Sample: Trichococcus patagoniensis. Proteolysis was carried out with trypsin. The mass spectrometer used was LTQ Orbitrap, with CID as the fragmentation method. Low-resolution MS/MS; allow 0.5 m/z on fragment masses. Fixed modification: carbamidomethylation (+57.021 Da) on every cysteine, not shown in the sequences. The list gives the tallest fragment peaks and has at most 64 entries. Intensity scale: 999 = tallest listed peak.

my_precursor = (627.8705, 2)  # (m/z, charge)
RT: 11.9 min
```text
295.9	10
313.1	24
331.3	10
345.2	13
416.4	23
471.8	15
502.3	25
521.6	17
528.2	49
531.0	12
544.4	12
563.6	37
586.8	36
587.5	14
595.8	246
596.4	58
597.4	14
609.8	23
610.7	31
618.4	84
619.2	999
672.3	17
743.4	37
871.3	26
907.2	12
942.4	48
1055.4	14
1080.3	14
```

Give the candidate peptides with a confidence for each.
QAIAQAQKAGIR - secure

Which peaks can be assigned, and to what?
  345.2 y3
  416.4 y4
  743.4 y7
  871.3 y8
  942.4 y9
  528.2 y10++
  313.1 b3
  619.2 p-H2O++

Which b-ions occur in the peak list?
b3.

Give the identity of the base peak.
The ion p-H2O++ gives the peak at m/z 619.2; it corresponds to the whole peptide after loss of water.

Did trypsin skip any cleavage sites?
It contains 1, located after K8.